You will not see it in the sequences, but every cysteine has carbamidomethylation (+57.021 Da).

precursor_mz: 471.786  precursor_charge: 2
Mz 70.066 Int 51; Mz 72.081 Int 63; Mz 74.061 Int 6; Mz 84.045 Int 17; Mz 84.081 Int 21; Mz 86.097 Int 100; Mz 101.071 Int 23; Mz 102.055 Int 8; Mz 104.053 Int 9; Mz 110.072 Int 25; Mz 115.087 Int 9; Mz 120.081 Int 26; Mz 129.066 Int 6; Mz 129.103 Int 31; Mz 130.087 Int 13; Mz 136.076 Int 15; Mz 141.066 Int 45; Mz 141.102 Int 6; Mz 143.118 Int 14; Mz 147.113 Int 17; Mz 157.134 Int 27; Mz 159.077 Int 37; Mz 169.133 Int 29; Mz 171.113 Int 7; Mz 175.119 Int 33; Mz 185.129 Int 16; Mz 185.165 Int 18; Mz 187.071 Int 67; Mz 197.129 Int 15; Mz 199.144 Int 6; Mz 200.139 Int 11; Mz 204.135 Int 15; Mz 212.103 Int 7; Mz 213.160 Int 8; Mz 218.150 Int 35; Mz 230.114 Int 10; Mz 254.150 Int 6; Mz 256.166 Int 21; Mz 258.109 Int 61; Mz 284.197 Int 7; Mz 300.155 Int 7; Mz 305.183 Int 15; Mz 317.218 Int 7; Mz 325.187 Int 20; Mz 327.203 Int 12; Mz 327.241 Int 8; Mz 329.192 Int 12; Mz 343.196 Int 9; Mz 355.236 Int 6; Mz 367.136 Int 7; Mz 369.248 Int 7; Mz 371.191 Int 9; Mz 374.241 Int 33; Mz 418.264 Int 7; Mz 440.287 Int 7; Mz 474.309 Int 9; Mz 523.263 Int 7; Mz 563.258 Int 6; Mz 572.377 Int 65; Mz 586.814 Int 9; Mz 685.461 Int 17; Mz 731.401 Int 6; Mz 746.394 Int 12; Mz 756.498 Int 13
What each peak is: [(147.113, "y1 +K"), (218.150, "y2 +A"), (317.218, "y3 +V"), (374.241, "y4 +G"), (572.377, "y6 +VV"), (685.461, "y7 +L"), (756.498, "y8 +A"), (187.071, "b2 +AD"), (258.109, "b3 +A"), (371.191, "b4 +L"), (129.103, "y1-H2O"), (130.087, "y1-NH3"), (200.139, "y2-H2O"), (159.077, "a2"), (230.114, "a3"), (343.196, "a4"), (143.118, "int(VA-CO)"), (157.134, "int(AL-CO)"), (171.113, "int(VA)"), (185.129, "int(AL)"), (185.165, "int(LV-CO)"), (199.144, "int(VV)"), (213.160, "int(LV)"), (256.166, "int(VVG)"), (284.197, "int(ALV)"), (300.155, "int(DAL)"), (327.203, "int(VGVA)"), (355.236, "int(VVGV)"), (369.248, "int(LVVG)"), (72.081, "V immonium"), (84.081, "K-NH3 immonium"), (86.097, "L/I immonium")]
Proposed peptides: {"ADALVVGVAK": "70%", "ADAIVVGVAK": "25%"}
I/L variants: identical fragment masses.
Measured neutral mass: 941.557 Da

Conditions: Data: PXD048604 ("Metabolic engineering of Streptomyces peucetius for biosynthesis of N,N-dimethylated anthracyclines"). Species sampled: Streptomyces peucetius subsp. caesius. Digestion was done with trypsin. The instrument was Q Exactive HF, and the fragmentation method was HCD.